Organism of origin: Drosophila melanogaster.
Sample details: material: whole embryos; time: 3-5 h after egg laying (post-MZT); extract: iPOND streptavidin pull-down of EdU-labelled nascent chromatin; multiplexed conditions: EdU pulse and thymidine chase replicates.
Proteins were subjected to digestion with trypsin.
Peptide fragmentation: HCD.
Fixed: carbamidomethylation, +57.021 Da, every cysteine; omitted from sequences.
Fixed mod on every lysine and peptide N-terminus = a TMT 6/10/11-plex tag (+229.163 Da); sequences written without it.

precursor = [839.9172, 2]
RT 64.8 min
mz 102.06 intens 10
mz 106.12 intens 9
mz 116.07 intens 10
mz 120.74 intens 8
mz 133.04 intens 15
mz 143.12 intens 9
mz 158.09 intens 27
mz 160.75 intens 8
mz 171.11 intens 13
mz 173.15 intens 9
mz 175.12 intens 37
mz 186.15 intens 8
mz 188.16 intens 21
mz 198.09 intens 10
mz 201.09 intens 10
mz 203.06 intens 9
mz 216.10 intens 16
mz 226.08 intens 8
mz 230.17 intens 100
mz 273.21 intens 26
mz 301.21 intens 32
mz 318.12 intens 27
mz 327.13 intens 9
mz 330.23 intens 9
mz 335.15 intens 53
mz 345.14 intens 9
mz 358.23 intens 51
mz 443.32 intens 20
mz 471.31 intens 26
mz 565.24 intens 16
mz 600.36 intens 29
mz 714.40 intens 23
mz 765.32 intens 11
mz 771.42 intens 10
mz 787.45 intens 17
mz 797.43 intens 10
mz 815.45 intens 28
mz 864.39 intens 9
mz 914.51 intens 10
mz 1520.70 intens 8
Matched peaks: y1 = 175.12; y2 = 335.15; y4 = 565.24; y6 = 765.32; y7 = 864.39; b1 = 301.21; b2 = 358.23; b3 = 471.31; b4 = 600.36; b5 = 714.40; b6 = 815.45; b7 = 914.51; y1-NH3 = 158.09; y2-NH3 = 318.12; b6-H2O = 797.43; a1 = 273.21; a2 = 330.23; a3 = 443.32; a6 = 787.45; int(GL-CO) = 143.12; int(GL) = 171.11; int(NT-H2O) = 198.09; int(AE) = 201.09; int(NT) = 216.10; int(ENT-H2O) = 327.13; int(ENT) = 345.14; immonium E = 102.06; immonium C(cam) = 133.04; whole tag = 230.17
Best candidate: AGLENTVAETECR
P(correct): 0.99
Mass error: +0.2 ppm | Intensity explained: 86% | Bond coverage: 10 of 12 | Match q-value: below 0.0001 | Observed mass: 1677.820 Da